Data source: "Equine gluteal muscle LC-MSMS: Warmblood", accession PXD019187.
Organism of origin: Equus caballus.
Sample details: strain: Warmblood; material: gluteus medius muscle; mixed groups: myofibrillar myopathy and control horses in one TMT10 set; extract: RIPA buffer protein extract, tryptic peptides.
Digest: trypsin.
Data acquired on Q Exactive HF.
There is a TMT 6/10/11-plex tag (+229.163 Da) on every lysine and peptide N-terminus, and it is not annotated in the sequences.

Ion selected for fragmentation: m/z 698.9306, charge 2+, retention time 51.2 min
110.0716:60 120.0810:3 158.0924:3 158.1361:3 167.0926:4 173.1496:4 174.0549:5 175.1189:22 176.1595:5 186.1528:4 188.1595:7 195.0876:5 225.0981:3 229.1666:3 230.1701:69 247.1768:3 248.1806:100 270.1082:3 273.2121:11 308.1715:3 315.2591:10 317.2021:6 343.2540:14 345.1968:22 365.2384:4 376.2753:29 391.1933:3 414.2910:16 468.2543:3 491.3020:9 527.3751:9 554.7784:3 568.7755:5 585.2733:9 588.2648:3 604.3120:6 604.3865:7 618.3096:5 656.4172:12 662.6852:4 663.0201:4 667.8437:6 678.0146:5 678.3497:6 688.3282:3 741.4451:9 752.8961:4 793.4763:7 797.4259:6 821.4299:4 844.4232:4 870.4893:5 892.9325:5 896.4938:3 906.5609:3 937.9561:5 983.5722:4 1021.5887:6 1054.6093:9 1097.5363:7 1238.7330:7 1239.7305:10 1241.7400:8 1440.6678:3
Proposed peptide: IAIEHLDK
Confidence in the match: 0.99
Chemical formula: C58[13C]8H111N13[15N]2O17
Mass error: -1.8 ppm
Matched intensity: 44%
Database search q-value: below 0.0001
From protein: T-complex protein 1 subunit epsilon (CCT5, F6UH83)
Protein positions: 143-150
Precursor neutral mass: 1395.847 Da
Residues whose order the peaks leave open: none
Annotated peaks:
y1: 376.28
y2: 491.30
y3: 604.39
y4: 741.45
y5: 870.49
y6: 983.57
y7: 1054.61
b1: 343.25
b2: 414.29
b3: 527.38
b4: 656.42
b5: 793.48
b6: 906.56
b7: 1021.59
a1: 315.26
Imm-H: 110.07
whole tag: 230.17